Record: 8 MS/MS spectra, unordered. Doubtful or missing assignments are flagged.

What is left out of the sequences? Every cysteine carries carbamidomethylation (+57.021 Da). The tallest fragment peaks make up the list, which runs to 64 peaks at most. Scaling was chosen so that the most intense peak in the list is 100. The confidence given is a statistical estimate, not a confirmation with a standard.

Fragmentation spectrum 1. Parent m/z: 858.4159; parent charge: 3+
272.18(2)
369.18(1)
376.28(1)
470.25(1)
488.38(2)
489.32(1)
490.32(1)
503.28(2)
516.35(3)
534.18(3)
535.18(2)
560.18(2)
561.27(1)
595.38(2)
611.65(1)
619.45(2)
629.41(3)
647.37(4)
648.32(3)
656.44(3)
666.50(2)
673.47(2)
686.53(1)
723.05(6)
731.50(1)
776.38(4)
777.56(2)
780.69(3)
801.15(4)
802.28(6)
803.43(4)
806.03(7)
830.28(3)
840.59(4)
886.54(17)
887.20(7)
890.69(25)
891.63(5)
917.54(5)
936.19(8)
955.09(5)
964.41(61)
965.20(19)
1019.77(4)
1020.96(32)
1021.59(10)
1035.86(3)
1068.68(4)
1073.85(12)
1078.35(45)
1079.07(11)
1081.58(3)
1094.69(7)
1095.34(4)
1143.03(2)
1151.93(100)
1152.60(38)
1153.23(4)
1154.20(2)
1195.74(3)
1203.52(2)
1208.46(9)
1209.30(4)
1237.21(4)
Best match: TGIFDLFGYDLK[Label:13C(6)15N(2)]DYDELFEEK[Label:13C(6)15N(2)]
P(correct): 0.99
Competing matches: none found
Mods: a heavy SILAC label on K12 and a heavy SILAC label on K21
Elemental formula: C108[13C]12H169N19[15N]4O39
Error: +1.0 ppm
Measured neutral mass: 2572.226 Da
Peak identities:
m/z 673.47: y5
m/z 917.54: y7
m/z 1195.74: y9
m/z 723.05: y11++
m/z 780.69: y12++
m/z 890.69: y14++
m/z 964.41: y15++
m/z 1020.96: y16++
m/z 1078.35: y17++
m/z 1151.93: y18++
m/z 1208.46: y19++
m/z 534.18: b5
m/z 647.37: b6
m/z 886.54: b15++
m/z 656.44: y5-NH3
m/z 516.35: b5-H2O
m/z 629.41: b6-H2O
m/z 776.38: b7-H2O
m/z 777.56: b7-H2O M+1

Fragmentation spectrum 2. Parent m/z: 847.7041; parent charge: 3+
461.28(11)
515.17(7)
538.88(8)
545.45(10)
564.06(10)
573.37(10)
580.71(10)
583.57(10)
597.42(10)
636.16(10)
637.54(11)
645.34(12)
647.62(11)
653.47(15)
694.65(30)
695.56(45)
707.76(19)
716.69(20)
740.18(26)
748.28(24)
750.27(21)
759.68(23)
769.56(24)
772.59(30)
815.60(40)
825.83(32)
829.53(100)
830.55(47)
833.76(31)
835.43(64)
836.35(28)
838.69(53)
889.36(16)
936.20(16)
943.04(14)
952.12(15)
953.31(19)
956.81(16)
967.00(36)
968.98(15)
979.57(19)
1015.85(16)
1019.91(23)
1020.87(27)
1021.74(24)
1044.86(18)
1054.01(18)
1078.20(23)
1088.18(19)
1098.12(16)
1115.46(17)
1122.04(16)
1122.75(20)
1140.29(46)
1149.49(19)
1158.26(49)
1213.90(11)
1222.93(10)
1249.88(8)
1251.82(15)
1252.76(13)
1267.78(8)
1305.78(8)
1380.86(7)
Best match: MNFNQFENQNFFNGNPSDTFK at M+1
P(correct): 0.70
Competing matches: none found
Measured neutral mass: 2540.090 Da (M+1 peak)
Peak identities:
m/z 597.42: y5
m/z 979.57: y9
m/z 564.06: y10++
m/z 637.54: y11++
m/z 694.65: y12++
m/z 815.60: y14++
m/z 953.31: y16++
m/z 707.76: b11++
m/z 838.69: b13++
m/z 1015.85: b17++
m/z 829.53: b13-H2O++

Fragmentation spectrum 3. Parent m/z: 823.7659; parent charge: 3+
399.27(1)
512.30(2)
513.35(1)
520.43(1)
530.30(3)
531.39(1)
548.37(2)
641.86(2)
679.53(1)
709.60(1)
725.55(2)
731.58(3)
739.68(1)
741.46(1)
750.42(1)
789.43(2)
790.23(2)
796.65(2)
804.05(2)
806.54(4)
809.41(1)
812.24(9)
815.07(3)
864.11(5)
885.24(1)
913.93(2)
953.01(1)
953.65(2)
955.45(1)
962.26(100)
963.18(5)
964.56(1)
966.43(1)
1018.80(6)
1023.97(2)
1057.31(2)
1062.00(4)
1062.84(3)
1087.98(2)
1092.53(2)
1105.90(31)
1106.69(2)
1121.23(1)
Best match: no peptide assigned
Measured neutral mass: 2468.276 Da

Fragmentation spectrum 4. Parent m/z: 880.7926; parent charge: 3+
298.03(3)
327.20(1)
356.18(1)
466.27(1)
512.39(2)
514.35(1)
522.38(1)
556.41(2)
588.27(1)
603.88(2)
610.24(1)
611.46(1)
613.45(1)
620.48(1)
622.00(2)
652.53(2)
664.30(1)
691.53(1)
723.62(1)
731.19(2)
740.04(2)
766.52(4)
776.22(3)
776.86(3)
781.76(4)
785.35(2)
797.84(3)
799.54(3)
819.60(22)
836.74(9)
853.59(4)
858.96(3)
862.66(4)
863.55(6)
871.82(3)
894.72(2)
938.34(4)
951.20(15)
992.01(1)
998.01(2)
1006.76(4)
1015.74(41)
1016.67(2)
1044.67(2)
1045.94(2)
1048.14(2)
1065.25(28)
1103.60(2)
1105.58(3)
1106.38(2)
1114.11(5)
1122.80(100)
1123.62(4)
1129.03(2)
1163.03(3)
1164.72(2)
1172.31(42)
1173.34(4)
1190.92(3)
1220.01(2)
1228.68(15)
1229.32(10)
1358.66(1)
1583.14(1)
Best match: AILVDVENDSIETLTETFK[Label:13C(6)15N(2)]PFDK[Label:13C(6)15N(2)]
P(correct): 0.90
Competing matches: none found
Mods: a heavy SILAC label on K19 and a heavy SILAC label on K23
Elemental formula: C106[13C]12H186N22[15N]4O41
Error: +0.3 ppm
Measured neutral mass: 2639.356 Da
Peak identities:
m/z 836.74: y14++
m/z 951.20: y16++
m/z 1015.74: y17++
m/z 1065.25: y18++
m/z 1122.80: y19++
m/z 1172.31: y20++
m/z 1228.68: y21++
m/z 819.60: y21+++
m/z 298.03: b3
m/z 871.82: b16++
m/z 1163.03: y20-H2O++

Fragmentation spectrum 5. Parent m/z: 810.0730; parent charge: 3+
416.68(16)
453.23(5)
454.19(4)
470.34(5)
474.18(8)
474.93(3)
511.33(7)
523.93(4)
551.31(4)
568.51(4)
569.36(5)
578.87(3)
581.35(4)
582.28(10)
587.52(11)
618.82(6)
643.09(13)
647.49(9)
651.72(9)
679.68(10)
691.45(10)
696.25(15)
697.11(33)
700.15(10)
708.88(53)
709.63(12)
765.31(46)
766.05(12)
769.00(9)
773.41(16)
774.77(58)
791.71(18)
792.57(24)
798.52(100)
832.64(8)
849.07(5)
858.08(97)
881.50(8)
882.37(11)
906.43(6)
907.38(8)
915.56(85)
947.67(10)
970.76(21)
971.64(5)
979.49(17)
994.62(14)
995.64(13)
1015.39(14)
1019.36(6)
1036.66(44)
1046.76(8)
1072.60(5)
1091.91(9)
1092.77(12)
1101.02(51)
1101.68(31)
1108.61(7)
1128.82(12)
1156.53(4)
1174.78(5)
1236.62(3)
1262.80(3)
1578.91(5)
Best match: QVENQDGQINQQVDNAK[Label:13C(6)15N(2)]ENIK[Label:13C(6)15N(2)]
P(correct): 0.99
Competing matches: none found
Mods: a heavy SILAC label on K17 and a heavy SILAC label on K21
Elemental formula: C86[13C]12H162N28[15N]4O39
Error: +0.4 ppm
Measured neutral mass: 2427.197 Da
Peak identities:
m/z 511.33: y4
m/z 647.49: y5
m/z 832.64: y7
m/z 416.68: y7++
m/z 947.67: y8
m/z 474.18: y8++
m/z 1046.76: y9
m/z 523.93: y9++
m/z 1174.78: y10
m/z 651.72: y11++
m/z 708.88: y12++
m/z 765.31: y13++
m/z 858.08: y15++
m/z 915.56: y16++
m/z 979.49: y17++
m/z 1036.66: y18++
m/z 691.45: y18+++
m/z 1101.02: y19++
m/z 798.52: b14++
m/z 578.87: y10-H2O++
m/z 643.09: y11-H2O++
m/z 849.07: y15-H2O++
m/z 906.43: y16-H2O++
m/z 970.76: y17-H2O++
m/z 453.23: b4-H2O
m/z 581.35: b5-H2O
m/z 582.28: b5-NH3
m/z 696.25: b6-H2O
m/z 881.50: b8-H2O
m/z 1108.61: b10-H2O
m/z 1236.62: b11-H2O
m/z 618.82: b11-H2O++
m/z 1128.82: b20-H2O++
m/z 882.37: b8-NH3 or b16-H2O++
m/z 1015.39: b18-H2O++ or b18-NH3++

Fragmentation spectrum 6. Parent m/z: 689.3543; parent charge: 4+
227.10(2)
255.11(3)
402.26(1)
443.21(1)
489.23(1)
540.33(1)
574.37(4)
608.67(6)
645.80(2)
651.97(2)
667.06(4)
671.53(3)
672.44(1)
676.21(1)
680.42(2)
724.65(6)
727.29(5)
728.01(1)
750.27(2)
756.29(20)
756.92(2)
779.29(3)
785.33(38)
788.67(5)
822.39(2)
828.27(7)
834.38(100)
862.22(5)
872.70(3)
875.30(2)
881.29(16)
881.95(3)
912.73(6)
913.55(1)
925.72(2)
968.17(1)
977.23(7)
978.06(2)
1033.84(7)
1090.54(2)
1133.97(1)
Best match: [Delta:H(2)C(2)]-IDFSSILETFKDSLSQEQEVTRR
P(correct): 0.80
Competing matches: none found
Measured neutral mass: 2753.388 Da
Peak identities:
m/z 667.06: y11++
m/z 724.65: y12++
m/z 862.22: y14++
m/z 912.73: y15++
m/z 977.23: y16++
m/z 1033.84: y17++
m/z 727.29: y18+++
m/z 756.29: y19+++
m/z 785.33: y20+++
m/z 834.38: y21+++
m/z 872.70: y22+++
m/z 255.11: b2

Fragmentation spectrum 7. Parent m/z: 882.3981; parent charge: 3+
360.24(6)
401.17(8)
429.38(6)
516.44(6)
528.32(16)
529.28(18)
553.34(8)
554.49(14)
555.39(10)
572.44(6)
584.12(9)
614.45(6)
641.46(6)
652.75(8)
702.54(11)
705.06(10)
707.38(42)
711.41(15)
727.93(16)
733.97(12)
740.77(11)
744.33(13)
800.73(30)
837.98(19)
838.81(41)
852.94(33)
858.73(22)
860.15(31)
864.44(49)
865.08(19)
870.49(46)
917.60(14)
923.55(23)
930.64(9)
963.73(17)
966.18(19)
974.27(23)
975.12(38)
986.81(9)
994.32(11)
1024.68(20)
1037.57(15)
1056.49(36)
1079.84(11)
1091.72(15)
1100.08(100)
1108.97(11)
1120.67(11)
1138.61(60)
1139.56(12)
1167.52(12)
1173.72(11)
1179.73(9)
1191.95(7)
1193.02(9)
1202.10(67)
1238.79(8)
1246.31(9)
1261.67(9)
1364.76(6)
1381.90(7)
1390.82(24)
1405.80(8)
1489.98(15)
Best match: ELGFSYDWDR[Label:13C(6)15N(4)]EVNTTDPEYYK[Label:13C(6)15N(2)]
P(correct): 0.99
Competing matches: none found
Mods: a heavy SILAC label on R10 and a heavy SILAC label on K21
Elemental formula: C107[13C]12H163N21[15N]6O41
Error: +0.0 ppm
Measured neutral mass: 2644.172 Da
Peak identities:
m/z 707.38: y5
m/z 923.55: y7
m/z 1024.68: y8
m/z 1138.61: y9
m/z 917.60: y14++
m/z 975.12: y15++
m/z 1056.49: y16++
m/z 1100.08: y17++
m/z 733.97: y17+++
m/z 1173.72: y18++
m/z 1202.10: y19++
m/z 1246.31: b20++
m/z 1120.67: y9-H2O
m/z 966.18: y15-H2O++
m/z 429.38: b4-H2O
m/z 516.44: b5-H2O
m/z 1261.67: b10-H2O
m/z 852.94: b14-H2O++
m/z 705.06: b11++ or y16+++
m/z 1139.56: y9 M+1

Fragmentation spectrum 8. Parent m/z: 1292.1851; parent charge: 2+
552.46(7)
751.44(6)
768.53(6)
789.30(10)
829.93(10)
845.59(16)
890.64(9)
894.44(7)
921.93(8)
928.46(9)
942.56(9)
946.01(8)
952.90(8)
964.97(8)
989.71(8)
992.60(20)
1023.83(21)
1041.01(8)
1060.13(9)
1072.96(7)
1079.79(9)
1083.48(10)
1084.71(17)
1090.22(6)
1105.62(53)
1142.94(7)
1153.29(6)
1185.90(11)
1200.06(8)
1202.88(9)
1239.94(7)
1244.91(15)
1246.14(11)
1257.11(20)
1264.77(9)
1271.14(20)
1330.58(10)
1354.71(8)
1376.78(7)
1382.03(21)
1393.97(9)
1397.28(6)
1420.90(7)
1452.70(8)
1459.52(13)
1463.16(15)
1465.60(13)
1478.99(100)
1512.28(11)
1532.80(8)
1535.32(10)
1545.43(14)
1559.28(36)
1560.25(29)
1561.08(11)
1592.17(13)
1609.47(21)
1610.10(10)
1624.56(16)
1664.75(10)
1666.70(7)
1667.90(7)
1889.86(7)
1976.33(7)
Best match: [Delta:H(2)C(2)]-ISFNDIEFLPPVTPPNNVIAFGR
P(correct): 0.40
Competing matches: none found
Measured neutral mass: 2582.356 Da
Peak identities:
m/z 890.64: y8
m/z 1084.71: y10
m/z 1185.90: y11
m/z 1382.03: y13
m/z 1478.99: y14
m/z 1592.17: y15
m/z 845.59: b7
m/z 992.60: b8
m/z 1105.62: b9
m/z 1202.88: b10

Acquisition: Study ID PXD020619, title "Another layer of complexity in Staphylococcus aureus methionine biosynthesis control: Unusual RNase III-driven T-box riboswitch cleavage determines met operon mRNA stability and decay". The origin of the sample is Staphylococcus aureus subsp. aureus str. Newman. The study examines how a T-box riboswitch and RNase III/RNase J-mediated RNA decay control the methionine biosynthesis operon metICFE-mdh in Staphylococcus aureus. For proteomics, bacteria grown in chemically defined medium without methionine were given methionine and sampled over time, both for label-free protein quantification and for protein half-life determination by a SILAC-style heavy/light arginine and lysine medium switch. Digestion of the proteins employed trypsin. Fragment masses are of low resolution, good to about 0.5 m/z.